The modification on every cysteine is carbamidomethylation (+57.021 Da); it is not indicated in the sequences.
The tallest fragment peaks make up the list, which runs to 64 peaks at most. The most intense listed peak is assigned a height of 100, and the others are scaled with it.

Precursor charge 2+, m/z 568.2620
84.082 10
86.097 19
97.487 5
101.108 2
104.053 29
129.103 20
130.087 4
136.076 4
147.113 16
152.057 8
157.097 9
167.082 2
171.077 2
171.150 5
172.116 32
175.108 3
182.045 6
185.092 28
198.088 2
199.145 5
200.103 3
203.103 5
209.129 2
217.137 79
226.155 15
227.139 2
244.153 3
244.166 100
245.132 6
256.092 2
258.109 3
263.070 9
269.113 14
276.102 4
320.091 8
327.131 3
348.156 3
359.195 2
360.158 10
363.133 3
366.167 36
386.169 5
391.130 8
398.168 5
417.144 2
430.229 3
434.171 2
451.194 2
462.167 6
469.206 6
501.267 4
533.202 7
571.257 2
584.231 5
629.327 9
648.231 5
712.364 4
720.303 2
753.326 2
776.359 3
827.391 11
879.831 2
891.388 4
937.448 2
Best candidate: MIDM(ox)GAAADPK (0.99)
Modified residues: oxidation on M4
Formula: C46H78N12O17S2
Theoretical neutral mass: 1134.5049 Da
Error: +4.0 ppm
Share of listed intensity explained: 62%
Bond coverage: 8 of 10
Residues the ladder does not order: M1-I2, G5-A6
Peak identities:
imm. K-NH3 84.08
imm. L/I 86.10
imm. K 101.11
imm. M 104.05
y1-H2O 129.10
y1-NH3 130.09
y1 147.11
internal-GAA 200.10
a2 217.14
y2-H2O 226.16
y2-NH3 227.14
y2 244.17
b2 245.13
internal-AAD 258.11
internal-DM(ox) 263.07
internal-M(ox)GA 276.10
internal-DM(ox)G 320.09
y3 359.20
b3 360.16
internal-DM(ox)GA 391.13
y4 430.23
y5 501.27
b6-CH4SO 571.26
y7 629.33
y8-CH4SO 712.36
y8 776.36
y9-CH4SO 827.39
y9 891.39

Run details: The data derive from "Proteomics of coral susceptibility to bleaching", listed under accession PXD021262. Conditions of this sample: organism: Montipora capitata; material: coral tissue and skeletal matrix. Peptides were generated by digestion with trypsin. Instrument: Q Exactive; fragmentation: HCD.